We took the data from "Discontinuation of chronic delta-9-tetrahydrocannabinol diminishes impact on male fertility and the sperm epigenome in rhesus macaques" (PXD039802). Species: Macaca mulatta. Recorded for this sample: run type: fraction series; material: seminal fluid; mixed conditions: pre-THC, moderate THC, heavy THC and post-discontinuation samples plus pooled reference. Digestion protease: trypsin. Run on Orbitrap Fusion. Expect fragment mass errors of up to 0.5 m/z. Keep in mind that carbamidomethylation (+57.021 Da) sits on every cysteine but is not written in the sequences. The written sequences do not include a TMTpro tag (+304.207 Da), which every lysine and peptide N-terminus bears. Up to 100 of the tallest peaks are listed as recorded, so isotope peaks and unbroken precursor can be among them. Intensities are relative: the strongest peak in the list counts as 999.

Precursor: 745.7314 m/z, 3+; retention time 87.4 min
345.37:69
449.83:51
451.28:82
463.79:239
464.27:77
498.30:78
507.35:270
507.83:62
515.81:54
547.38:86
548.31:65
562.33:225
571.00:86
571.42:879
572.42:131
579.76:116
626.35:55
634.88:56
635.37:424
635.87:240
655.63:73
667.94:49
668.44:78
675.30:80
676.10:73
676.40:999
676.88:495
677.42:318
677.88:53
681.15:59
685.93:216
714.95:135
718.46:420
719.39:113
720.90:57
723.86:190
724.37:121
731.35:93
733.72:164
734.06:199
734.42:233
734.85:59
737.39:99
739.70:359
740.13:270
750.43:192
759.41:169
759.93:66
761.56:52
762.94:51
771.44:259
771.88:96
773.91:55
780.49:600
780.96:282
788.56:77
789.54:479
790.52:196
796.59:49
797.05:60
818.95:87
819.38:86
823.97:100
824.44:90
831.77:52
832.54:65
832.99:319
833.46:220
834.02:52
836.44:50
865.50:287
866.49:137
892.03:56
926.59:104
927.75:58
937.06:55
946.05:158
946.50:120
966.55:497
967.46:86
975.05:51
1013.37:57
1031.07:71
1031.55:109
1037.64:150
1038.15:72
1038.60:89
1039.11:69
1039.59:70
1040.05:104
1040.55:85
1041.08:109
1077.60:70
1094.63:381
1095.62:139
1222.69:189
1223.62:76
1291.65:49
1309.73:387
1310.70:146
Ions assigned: 345.37: y3, 463.79: b5 2+, 507.35: b6 2+, 547.38: b2, 571.42: y5, 572.42: y5 isotope, 635.37: b8 2+, 655.63: y11 2+, 676.40: b3, 676.88: b9-H2O 2+, 685.93: b9 2+, 714.95: y12-H2O 2+, 718.46: y6, 719.39: y6 isotope, 723.86: y12 2+, 739.70: parent-H2O 3+, 750.43: b10-H2O 2+, 759.41: b10 2+, 761.56: a4, 771.44: b4-H2O or y13-H2O 2+, 780.49: y13 2+, 789.54: b4, 790.52: b4 isotope, 823.97: b11-H2O 2+, 832.99: b11 2+, 865.50: y7, 866.49: y7 isotope, 926.59: b5, 927.75: b5 isotope, 937.06: b13-H2O 2+, 946.05: b13 2+, 966.55: y8, 967.46: y8 isotope, 1031.07: b15 2+, 1077.60: y9-NH3, 1094.63: y9, 1095.62: y9 isotope, 1222.69: y10, 1223.62: y10 isotope, 1309.73: y11, 1310.70: y11 isotope
Sequence: LEELHSQQTFFPEGLR
Probability: 99%
Modified residues: only the fixed ones
Calculated mass: 2234.1656 Da
Error: +3.0 ppm
Matched intensity: 64%
Cleavages seen: 12 of 15
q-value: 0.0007
Neutral mass: 2234.172 Da
Stretches of unproven order: L1-E2, P12-E13, G14-L15